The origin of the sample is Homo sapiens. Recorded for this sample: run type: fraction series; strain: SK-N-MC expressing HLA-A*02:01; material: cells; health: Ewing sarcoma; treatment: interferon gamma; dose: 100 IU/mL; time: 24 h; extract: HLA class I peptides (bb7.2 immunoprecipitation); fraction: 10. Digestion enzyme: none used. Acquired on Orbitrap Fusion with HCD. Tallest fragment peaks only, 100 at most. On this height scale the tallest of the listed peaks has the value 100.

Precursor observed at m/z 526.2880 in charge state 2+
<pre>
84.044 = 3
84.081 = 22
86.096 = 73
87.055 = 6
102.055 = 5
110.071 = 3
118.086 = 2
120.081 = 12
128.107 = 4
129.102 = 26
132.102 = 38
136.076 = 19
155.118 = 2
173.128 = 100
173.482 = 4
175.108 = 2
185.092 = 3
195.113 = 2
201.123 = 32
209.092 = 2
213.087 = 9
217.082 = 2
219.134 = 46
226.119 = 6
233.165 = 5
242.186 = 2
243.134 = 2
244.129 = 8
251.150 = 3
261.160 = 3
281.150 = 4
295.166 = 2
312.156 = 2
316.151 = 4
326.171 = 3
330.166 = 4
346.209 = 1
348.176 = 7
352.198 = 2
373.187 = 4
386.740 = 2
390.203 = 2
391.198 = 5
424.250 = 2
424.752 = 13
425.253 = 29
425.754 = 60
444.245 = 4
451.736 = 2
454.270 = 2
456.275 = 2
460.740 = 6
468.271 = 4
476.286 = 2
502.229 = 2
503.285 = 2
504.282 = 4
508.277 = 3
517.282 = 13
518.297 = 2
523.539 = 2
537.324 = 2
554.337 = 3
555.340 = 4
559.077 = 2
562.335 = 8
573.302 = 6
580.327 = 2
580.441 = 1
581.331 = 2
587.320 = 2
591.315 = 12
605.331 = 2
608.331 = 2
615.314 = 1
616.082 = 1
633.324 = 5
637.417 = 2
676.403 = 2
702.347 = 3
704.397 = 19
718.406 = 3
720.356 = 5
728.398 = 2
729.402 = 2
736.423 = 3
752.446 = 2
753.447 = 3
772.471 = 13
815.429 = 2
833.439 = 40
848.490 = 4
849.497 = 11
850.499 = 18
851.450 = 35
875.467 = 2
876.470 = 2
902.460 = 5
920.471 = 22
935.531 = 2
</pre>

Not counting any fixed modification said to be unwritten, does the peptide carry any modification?
Nope.

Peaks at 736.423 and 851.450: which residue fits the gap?
They sit 115.027 apart, and that matches aspartate (D) (residue mass 115.027).

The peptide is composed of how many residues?
A total of 9 residues.

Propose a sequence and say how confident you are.
SLDKFIESI - confident, 99%

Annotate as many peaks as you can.
a2 = 173.128, immonium L/I = 86.096, y2 = 219.134, b7 = 833.439, y1 = 132.102, y7 = 851.450, b2 = 201.123, immonium K-NH3 = 84.081, b8 = 920.471, b6 = 704.397, prec-H2O++ = 517.282, immonium F = 120.081, b5 = 591.315, internal DK = 244.129, y3 = 348.176, b8++ = 460.740, b5-H2O = 573.302, b8-H2O = 902.460, immonium E = 102.055, internal DKF = 391.198, internal FI-CO = 233.165, b4 = 444.245, y3-H2O = 330.166, internal LDKF = 504.282, b3 = 316.151, immonium E-H2O = 84.044, internal FI = 261.160, y6 = 736.423, y6-H2O = 718.406, y5 = 608.331, internal FIE = 390.203, internal IE = 243.134, a6 = 676.403, b7-H2O = 815.429, internal KFIE = 518.297, b8-H2O++ = 451.736, internal ES = 217.082